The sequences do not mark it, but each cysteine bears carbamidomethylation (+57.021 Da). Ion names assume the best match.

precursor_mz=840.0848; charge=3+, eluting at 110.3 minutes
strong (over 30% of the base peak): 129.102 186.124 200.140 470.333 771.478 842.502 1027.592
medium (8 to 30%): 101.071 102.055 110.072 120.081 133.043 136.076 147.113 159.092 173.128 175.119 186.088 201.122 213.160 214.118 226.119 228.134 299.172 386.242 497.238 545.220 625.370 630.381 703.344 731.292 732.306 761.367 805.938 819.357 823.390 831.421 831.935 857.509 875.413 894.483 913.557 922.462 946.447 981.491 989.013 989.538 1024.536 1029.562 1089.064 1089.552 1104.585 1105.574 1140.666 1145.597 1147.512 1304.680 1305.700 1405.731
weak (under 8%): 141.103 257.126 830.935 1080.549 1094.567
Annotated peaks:
* 147.113 = y1
* 470.333 = y4
* 771.478 = y7
* 386.242 = y7++
* 842.502 = y8
* 913.557 = y9
* 1027.592 = y10
* 1140.666 = y11
* 894.483 = y17++
* 214.118 = b2
* 545.220 = b5
* 731.292 = b6
* 1147.512 = b10
* 129.102 = y1-H2O
* 186.124 = a2
* 186.088 = internal NA
* 200.140 = internal IN-CO
* 226.119 = internal APG
* 228.134 = internal IN
* 257.126 = internal NAA
* 299.172 = internal AIN
* 625.370 = internal PGFPII
* 102.055 = imm. E
* 120.081 = imm. F
* 133.043 = imm. C(cam)
* 136.076 = imm. Y
* 159.092 = imm. W
First choice: NVSDEWPYGVCAINAAPGFPIIK
Probability: 99%
Could also be: n/a
Modifications: only the fixed ones
Formula: C116H172N28O33S
Error: -1.5 ppm
Intensity explained: 58%
Backbone bonds with an ion: 11 of 22
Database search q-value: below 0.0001
Stretches of unproven order: N1-V2, S3-E5, P7-V10, C11-A12, P17-F19, P20-I22

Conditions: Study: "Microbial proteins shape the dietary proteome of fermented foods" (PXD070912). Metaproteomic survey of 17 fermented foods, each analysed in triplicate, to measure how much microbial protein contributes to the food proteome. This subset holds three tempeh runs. The sample: material: tempeh; extract: SDS lysate, S-Trap tryptic peptides. Protease: trypsin. Note that the data were acquired on Orbitrap Exploris 480 with HCD fragmentation.